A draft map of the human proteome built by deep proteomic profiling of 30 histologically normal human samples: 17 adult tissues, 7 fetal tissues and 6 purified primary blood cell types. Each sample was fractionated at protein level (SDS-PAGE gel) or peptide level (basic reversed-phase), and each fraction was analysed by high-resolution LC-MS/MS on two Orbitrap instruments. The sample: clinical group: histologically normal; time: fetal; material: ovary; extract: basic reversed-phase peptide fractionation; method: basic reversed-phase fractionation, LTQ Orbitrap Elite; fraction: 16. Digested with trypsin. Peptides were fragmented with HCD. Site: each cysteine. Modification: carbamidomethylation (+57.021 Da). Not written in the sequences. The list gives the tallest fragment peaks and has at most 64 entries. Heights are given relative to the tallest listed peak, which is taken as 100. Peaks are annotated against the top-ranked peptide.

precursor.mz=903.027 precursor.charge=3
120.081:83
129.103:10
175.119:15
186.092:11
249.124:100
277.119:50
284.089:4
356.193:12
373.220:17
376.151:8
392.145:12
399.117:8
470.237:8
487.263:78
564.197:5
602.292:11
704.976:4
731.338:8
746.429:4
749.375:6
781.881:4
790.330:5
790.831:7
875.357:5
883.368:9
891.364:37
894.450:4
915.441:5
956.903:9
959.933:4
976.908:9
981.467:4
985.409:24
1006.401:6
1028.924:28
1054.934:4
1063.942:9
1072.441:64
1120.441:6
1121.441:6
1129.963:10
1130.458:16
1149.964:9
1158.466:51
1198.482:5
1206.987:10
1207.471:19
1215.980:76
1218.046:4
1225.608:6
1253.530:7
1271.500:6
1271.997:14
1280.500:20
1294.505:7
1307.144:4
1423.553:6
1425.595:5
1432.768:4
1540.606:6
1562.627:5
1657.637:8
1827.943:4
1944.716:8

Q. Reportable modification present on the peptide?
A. No, none.

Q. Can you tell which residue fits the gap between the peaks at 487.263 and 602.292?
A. That is a gap of 115.029, so it matches aspartate (D) (residue mass 115.027).

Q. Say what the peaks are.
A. 249.12 (a2); 120.08 (imm. F); 487.26 (y4); 1215.98 (y21++); 1072.44 (y18++); 1158.47 (y20++); 277.12 (b2); 891.36 (y7); 1028.92 (y17++); 985.41 (y16++); 1280.50 (y22++); 1207.47 (y10); 373.22 (y3); 1130.46 (y19++ isotope); 175.12 (y1); 1272.00 (y22-NH3++); 356.19 (y3-NH3); 392.15 (b3); 602.29 (y5); 1129.96 (y19++); 1206.99 (y21-H2O++); 883.37 (y14++); 976.91 (y16-NH3++); 1063.94 (y18-NH3++); 956.90 (y15++); 1149.96 (y20-NH3++); 731.34 (y6); 470.24 (y4-NH3); 1294.51 (y11); 790.83 (y13++ isotope); 1006.40 (y8); 1121.44 (y19-NH3++); 1423.55 (y12); 1120.44 (y9); 1271.50 (y22-H2O++); 1562.63 (y13-NH3); 564.20 (b5); 790.33 (y13++)

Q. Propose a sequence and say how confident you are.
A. FEDGDSSGFWRESSNDCEDNPTR (confidence 0.99)

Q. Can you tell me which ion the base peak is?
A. The signal at m/z 249.124 corresponds to a2, namely the first 2 residues (FE), charge 1+, minus CO.

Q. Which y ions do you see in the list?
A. y1, y3, y4, y5, y6, y7, y8, y9, y10, y11, y12, y13, y14, y15, y16, y17, y18, y19, y20, y21 and y22.